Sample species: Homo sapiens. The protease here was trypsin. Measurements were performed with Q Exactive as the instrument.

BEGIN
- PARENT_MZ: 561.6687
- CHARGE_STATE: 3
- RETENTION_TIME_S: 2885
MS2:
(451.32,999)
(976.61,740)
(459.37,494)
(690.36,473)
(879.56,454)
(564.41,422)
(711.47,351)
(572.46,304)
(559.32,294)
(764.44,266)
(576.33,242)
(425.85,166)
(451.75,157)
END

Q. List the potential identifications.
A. [+304.2071]-RDMPPAFIK[+304.2071] [very high, 99%]

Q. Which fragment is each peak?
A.
m/z 451.32: y1
m/z 559.32: b2-NH3
m/z 690.36: b3-NH3
m/z 711.47: y3
m/z 879.56: y5
m/z 976.61: y6

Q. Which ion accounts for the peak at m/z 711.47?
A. m/z 711.47 is labelled y3, which refers to the last 3 residues (FIK), charge 1+.

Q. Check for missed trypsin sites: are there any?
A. Count: 1. Location: after R1.

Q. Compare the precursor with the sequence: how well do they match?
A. We calculate m/z 561.6684, so the error is +0.5 ppm.